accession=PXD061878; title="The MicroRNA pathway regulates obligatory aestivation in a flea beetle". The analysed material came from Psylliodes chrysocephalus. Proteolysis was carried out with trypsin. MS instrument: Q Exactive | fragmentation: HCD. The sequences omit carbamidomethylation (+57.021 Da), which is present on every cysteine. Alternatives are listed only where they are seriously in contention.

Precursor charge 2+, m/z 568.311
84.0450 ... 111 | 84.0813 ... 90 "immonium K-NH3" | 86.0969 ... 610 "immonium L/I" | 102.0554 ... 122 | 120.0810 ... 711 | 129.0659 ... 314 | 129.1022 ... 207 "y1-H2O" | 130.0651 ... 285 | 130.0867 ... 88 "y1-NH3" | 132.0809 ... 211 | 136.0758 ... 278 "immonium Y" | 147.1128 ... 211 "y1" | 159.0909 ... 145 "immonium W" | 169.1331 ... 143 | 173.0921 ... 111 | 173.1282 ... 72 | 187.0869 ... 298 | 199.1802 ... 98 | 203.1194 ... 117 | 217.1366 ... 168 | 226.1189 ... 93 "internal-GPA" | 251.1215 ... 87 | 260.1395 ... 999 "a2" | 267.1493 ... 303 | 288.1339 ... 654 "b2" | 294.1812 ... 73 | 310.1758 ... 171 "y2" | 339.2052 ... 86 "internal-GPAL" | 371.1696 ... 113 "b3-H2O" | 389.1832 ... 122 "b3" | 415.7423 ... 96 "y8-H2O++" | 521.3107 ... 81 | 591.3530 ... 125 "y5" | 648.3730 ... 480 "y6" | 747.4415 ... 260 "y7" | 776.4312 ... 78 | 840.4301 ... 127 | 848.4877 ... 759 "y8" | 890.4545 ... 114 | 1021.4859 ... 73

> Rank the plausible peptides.
TWTVGPALYK (very strong)

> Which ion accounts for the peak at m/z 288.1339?
m/z 288.1339: b2, the first 2 residues (TW), charge 1+.

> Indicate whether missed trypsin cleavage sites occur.
No, none.